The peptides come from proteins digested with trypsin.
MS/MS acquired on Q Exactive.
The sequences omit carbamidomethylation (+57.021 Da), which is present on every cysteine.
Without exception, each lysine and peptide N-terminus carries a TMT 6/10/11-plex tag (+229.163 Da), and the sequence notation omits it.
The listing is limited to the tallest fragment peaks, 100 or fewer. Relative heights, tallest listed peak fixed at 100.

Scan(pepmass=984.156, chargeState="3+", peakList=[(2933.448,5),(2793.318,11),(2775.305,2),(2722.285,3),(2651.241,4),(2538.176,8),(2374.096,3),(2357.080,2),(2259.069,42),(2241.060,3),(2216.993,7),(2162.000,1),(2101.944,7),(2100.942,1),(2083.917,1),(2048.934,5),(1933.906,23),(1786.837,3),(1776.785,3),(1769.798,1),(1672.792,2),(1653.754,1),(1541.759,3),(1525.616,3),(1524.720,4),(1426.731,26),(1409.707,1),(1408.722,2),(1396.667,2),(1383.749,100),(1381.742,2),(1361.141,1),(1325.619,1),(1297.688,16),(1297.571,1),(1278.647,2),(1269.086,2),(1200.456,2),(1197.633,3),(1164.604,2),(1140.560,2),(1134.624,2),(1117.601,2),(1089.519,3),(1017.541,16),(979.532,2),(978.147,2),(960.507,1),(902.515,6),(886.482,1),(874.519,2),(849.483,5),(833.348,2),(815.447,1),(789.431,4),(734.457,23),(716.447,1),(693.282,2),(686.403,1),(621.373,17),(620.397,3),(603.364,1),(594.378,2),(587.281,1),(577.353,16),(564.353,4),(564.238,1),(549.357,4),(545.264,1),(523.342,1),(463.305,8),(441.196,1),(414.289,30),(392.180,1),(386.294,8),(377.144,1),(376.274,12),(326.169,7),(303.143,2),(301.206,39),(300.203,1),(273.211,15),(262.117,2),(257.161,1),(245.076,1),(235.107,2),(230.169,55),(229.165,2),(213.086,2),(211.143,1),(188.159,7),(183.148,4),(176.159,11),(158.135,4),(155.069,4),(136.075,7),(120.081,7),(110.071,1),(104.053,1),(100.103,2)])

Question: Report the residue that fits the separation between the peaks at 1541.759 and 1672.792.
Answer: Gap of 131.033 observed, consistent with residue mass 131.040 for methionine (M).

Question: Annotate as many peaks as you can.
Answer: {"y1 +K": 376.274, "y2 +S": 463.305, "y3 +T": 564.353, "y4 +G": 621.373, "y5 +I": 734.457, "y6 +D": 849.483, "y8 +RE": 1134.624, "y9 +Y": 1297.688, "y10 +E": 1426.731, "y11 +D": 1541.759, "y12 +M": 1672.792, "y13 +N": 1786.837, "y14 +F": 1933.906, "y15 +D": 2048.934, "y16 +I": 2162.000, "y17 +P": 2259.069, "y18 +D": 2374.096, "y19++ +Y": 1269.086, "y20++ +L": 1325.619, "b1 +A": 301.206, "b2 +L": 414.289, "b3 +Y": 577.353, "b5 +DP": 789.431, "b6 +I": 902.515, "b7 +D": 1017.541, "b8 +F": 1164.604, "b9 +N": 1278.647, "b11 +MD": 1524.720, "b12 +E": 1653.754, "b16": 2216.993, "y4-H2O": 603.364, "y5-H2O": 716.447, "y7-H2O": 960.507, "y8-NH3": 1117.601, "y10-H2O": 1408.722, "y13-NH3": 1769.798, "y17-H2O": 2241.060, "y18-NH3": 2357.080, "a1": 273.211, "a2": 386.294, "a3": 549.357, "a6": 874.519, "precursor-H2O+++": 978.147, "internal PI-CO": 183.148, "internal PI": 211.143, "internal DP": 213.086, "internal DE": 245.076, "internal FN": 262.117, "internal DPI": 326.169, "internal DFN": 377.144, "internal LYD": 392.180, "internal DPID": 441.196, "internal DEYR": 564.238, "internal PIDFN": 587.281, "imm. M": 104.053, "imm. F": 120.081, "imm. Y": 136.075, "tag ion": 230.169}

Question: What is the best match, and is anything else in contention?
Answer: ALYDPIDFNMDEYREDIGTSK (99%)

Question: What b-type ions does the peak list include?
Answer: b1, b2, b3, b5, b6, b7, b8, b9, b11, b12 and b16.